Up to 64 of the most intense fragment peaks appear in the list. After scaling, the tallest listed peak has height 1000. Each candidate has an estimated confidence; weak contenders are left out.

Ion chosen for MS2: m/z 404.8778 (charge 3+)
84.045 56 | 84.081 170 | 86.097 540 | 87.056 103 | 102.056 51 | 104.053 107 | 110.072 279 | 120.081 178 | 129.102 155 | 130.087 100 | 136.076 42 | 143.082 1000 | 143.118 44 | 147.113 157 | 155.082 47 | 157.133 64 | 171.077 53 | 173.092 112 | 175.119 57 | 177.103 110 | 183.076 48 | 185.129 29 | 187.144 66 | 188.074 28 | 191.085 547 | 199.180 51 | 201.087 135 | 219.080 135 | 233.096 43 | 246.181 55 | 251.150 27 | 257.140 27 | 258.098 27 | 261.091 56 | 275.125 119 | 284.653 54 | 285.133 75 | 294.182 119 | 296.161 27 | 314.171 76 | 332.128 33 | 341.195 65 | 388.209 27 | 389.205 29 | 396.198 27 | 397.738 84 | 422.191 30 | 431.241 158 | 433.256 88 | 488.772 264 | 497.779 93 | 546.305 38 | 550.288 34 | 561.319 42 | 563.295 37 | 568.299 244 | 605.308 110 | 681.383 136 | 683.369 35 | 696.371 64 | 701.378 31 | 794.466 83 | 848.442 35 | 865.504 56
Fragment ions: 147.11 [y1], 294.18 [y2], 431.24 [y3], 568.30 [y4], 284.65 [y4^2], 681.38 [y5], 341.20 [y5^2], 794.47 [y6], 397.74 [y6^2], 865.50 [y7], 433.26 [y7^2], 497.78 [y8^2], 563.30 [y9^2], 219.08 [b2], 129.10 [y1-H2O], 130.09 [y1-NH3], 550.29 [y4-H2O], 488.77 [y8-H2O^2], 191.09 [a2], 157.13 [int(AL-CO)], 173.09 [int(EA-CO)], 183.08 [int(EA-H2O)], 185.13 [int(AL)], 201.09 [int(EA)], 233.10 [int(ME-CO)], 251.15 [int(IH)], 257.14 [int(HF-CO)], 261.09 [int(ME)], 275.13 [int(HH)], 285.13 [int(HF)], 296.16 [int(EAL-H2O)], 314.17 [int(EAL)], 332.13 [int(MEA)], 388.21 [int(IHH)], 422.19 [int(HHF)], 84.05 [imm. E-H2O], 84.08 [imm. K-NH3], 86.10 [imm. L/I], 102.06 [imm. E], 104.05 [imm. M], 110.07 [imm. H], 120.08 [imm. F]
Sequence: SMEALIHHFK
Est. probability: 99%
Mods: none | Mass error: -0.4 ppm | Explained intensity: 70% | Cleavages seen: 9 of 9 | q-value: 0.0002 | Observed mass: 1211.612 Da

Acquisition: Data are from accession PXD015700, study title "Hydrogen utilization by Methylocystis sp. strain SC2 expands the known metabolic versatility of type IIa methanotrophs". The sample originates from Methylocystis hydrogenophila. Experimental condition: strain: SC2; material: cells. Proteins were proteolysed with trypsin. Spectrometer: Q Exactive.